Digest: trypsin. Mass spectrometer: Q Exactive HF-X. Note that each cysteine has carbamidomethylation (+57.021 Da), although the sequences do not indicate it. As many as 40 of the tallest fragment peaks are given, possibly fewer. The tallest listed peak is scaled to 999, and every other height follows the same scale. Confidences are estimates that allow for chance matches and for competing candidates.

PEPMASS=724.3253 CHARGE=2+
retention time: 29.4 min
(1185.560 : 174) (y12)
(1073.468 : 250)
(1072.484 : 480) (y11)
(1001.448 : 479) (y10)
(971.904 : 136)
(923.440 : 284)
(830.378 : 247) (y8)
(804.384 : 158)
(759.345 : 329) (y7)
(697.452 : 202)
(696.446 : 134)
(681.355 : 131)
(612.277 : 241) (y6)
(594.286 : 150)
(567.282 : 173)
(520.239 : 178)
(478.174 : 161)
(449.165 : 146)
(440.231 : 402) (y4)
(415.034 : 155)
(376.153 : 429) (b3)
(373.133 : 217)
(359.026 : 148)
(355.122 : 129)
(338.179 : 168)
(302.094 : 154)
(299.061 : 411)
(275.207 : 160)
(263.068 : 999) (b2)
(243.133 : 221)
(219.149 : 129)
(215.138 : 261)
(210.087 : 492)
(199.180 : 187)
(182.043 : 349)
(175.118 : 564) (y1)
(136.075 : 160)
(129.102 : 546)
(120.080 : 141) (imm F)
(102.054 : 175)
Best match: DM(ox)LAGNAFGDAGHR
Reliability: high
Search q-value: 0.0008
Observed mass: 1446.636 Da
Stretches of unproven order: D1-M2, G5-N6, G9-D10, A11-H13